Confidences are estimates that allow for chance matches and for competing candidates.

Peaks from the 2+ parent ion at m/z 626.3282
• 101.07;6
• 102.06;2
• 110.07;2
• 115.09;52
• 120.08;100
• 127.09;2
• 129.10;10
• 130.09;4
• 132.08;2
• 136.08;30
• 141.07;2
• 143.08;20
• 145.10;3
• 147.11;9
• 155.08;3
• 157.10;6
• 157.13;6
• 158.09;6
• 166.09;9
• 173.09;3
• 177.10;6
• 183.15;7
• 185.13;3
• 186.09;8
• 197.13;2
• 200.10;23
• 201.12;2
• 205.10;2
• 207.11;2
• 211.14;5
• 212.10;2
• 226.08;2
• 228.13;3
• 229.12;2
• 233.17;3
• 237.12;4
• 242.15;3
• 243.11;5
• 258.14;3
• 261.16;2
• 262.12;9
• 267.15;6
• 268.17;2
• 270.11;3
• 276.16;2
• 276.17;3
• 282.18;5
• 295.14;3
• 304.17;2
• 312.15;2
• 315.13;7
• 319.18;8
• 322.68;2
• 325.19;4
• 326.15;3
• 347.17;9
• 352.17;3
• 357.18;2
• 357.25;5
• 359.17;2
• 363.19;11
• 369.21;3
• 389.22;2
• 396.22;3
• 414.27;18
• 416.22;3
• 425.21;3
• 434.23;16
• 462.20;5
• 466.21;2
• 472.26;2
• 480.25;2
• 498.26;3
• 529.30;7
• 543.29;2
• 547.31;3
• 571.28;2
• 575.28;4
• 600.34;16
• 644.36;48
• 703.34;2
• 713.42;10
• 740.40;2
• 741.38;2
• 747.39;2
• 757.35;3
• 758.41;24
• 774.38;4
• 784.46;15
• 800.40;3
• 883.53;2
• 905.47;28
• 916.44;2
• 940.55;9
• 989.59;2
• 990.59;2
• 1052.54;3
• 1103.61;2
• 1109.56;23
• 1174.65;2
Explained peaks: Imm-E = 102.06, a1 = 115.09, Imm-F = 120.08, y1-H2O = 129.10, y1-NH3 = 130.09, b1 = 143.08, y1 = 147.11, int IA-CO = 157.13, int GF-CO = 177.10, int PI-CO = 183.15, int IA = 185.13, b2 = 200.10, int GF = 205.10, int PI = 211.14, int NP = 212.10, y2-H2O = 258.14, int FN = 262.12, int FF-CO = 267.15, y2 = 276.16, int PIA = 282.18, int FF = 295.14, a3 = 319.18, y6^2 = 322.68, int NPI = 325.19, b3 = 347.17, int GFF = 352.17, int FNP = 359.17, y3 = 363.19, int PIAS = 369.21, int NPIA = 396.22, y4-H2O = 416.22, y4 = 434.23, int GFFN = 466.21, int FNPI = 472.26, int PIASE = 498.26, y5-H2O = 529.30, y5 = 547.31, y6 = 644.36, y7-H2O = 740.40, y7-NH3 = 741.38, y7 = 758.41, y8 = 905.47, y9 = 1052.54, y10 = 1109.56
Peptide call: [+43.0058]-VGFFNPIASEK
Chance of being right: 90%
Molecular formula: C58H86N14O17; Mass error: +9.8 ppm; Intensity explained: 66%

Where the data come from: Cleavage enzyme: trypsin. The technique used to fragment the peptides was HCD.